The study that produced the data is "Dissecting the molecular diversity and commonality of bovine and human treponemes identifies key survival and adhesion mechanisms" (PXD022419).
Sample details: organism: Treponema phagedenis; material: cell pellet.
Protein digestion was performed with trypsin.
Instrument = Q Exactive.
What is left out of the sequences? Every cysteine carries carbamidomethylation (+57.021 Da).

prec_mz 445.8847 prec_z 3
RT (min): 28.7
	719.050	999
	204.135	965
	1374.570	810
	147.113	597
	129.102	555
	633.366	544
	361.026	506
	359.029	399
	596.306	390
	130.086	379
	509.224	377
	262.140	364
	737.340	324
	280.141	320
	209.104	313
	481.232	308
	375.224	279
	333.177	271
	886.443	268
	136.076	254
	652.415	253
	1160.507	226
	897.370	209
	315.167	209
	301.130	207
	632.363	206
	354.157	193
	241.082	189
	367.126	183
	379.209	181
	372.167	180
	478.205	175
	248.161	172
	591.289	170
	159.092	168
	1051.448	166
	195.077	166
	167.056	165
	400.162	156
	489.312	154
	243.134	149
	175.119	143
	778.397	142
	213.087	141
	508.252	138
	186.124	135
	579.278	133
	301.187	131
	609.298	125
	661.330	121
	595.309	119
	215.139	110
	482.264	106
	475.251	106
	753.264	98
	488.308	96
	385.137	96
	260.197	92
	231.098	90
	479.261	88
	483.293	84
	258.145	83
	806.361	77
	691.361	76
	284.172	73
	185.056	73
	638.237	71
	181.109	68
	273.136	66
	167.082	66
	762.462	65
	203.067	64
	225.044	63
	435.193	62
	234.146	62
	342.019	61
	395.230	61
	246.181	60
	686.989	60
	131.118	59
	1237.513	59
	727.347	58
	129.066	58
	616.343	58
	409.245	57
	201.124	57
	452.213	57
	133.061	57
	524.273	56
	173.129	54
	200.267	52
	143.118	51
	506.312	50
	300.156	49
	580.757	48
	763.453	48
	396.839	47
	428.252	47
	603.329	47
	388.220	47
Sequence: AHAVETMNSFTK - near certain, 99%
Modifications: none | Elemental formula: C57H90N16O19S | Theoretical neutral mass: 1334.6289 Da | Cleavages seen: 10 of 11 | Precursor neutral mass: 1334.632 Da | Residues whose order the peaks leave open: A1-H2
Fragment assignments: 147.113 [y(1)], 248.161 [y(2)], 395.230 [y(3)], 482.264 [y(4)], 596.306 [y(5)], 727.347 [y(6)], 209.104 [b(2)], 280.141 [b(3)], 379.209 [b(4)], 508.252 [b(5)], 609.298 [b(6)], 129.102 [y(1)-H2O], 130.086 [y(1)-NH3], 579.278 [y(5)-NH3], 591.289 [b(6)-H2O], 181.109 [a(2)]
Probably co-isolated: HYAHIDCPGHADYVK/4 at m/z 446.46, with 246.181 [y(2)], 301.130 [b(2)], 372.167 [b(3)], 409.245 [y(3)], 509.224 [b(4)], 524.273 [y(4)], 595.309 [y(5)], 737.340 [b(6)], 886.443 [y(8)], 897.370 [b(7)], 1051.448 [b(9)], 1374.570 [b(12)]